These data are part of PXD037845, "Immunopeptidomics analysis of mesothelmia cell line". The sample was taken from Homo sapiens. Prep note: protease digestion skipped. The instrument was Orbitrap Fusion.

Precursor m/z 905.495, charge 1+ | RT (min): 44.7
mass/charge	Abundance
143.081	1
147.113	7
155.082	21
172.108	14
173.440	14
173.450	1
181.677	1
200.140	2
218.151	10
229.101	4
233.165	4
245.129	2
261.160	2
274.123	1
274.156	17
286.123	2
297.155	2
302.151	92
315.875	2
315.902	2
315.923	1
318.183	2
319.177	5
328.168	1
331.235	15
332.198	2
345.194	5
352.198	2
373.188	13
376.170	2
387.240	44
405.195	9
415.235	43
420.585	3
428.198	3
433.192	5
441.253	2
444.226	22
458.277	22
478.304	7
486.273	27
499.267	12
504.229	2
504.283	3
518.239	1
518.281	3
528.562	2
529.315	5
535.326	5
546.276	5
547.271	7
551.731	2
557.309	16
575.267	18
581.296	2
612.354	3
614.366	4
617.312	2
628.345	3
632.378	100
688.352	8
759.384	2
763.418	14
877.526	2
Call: AAMPGFIAK
Reliability: 0.99
Alternative assignments: none in contention
Molecular formula: C42H68N10O10S | Theoretical neutral mass: 904.4841 Da | Explained intensity: 57% | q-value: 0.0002 | Source protein: DNA polymerase kappa (POLK, Q9UBT6) | Protein positions: 150-158 | Precursor neutral mass: 904.488 Da
Peaks accounted for: 143.081 b2 | 147.113 y1 | 200.140 y2-H2O | 218.151 y2 | 274.123 b3 | 286.123 int MPG | 302.151 int PGF | 318.183 int GFI | 331.235 y3 | 332.198 int FIA | 415.235 int PGFI | 428.198 b5 | 433.192 int MPGF | 478.304 y4 | 486.273 int PGFIA | 535.326 y5 | 547.271 a6 | 575.267 b6 | 632.378 y6 | 688.352 b7 | 759.384 b8 | 763.418 y7